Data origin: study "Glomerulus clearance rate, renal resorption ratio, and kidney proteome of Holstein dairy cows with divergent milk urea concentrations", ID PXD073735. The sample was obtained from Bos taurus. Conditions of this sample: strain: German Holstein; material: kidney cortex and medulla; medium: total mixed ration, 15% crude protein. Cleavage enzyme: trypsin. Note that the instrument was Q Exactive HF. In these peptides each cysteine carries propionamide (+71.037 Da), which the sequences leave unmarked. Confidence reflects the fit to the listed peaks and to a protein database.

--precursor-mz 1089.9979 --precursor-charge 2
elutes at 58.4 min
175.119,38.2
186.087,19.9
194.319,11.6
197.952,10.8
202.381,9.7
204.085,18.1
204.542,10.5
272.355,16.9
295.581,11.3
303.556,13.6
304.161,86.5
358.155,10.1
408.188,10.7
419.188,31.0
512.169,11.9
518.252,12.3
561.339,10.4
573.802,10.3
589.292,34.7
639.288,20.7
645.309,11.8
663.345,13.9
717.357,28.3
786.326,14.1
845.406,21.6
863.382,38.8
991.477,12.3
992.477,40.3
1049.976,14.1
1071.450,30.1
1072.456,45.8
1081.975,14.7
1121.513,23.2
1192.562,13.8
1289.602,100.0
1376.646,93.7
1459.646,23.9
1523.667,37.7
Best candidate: GQLGNWM[Oxidation]SPAEFQQAVDER, probability 99%
Modified residues: oxidation on M7 | Chemical formula: C93H139N27O32S | Explained intensity: 64% | Cleavages seen: 14 of 18 | Protein match: Phosphoenolpyruvate carboxykinase [GTP], mitochondrial (PCK2, F1MDS3) | Protein positions: 129-147 | Protein's organism: Bos taurus | Measured neutral mass: 2177.981 Da | Residues the ladder does not order: G1-Q2, L3-W6
Annotation:
175.119,38.2 <y1>
186.087,19.9 <b2>
194.319,11.6 <none>
197.952,10.8 <none>
202.381,9.7 <none>
204.085,18.1 <none>
204.542,10.5 <none>
272.355,16.9 <none>
295.581,11.3 <none>
303.556,13.6 <none>
304.161,86.5 <y2>
358.155,10.1 <none>
408.188,10.7 <none>
419.188,31.0 <y3>
512.169,11.9 <none>
518.252,12.3 <y4>
561.339,10.4 <none>
573.802,10.3 <none>
589.292,34.7 <y5>
639.288,20.7 <b6-NH3>
645.309,11.8 <y11++>
663.345,13.9 <none>
717.357,28.3 <y6>
786.326,14.1 <b7-NH3>
845.406,21.6 <y7>
863.382,38.8 <none>
991.477,12.3 <none>
992.477,40.3 <y8>
1049.976,14.1 <none>
1071.450,30.1 <none>
1072.456,45.8 <none>
1081.975,14.7 <none>
1121.513,23.2 <y9>
1192.562,13.8 <y10>
1289.602,100.0 <y11>
1376.646,93.7 <y12>
1459.646,23.9 <none>
1523.667,37.7 <y13>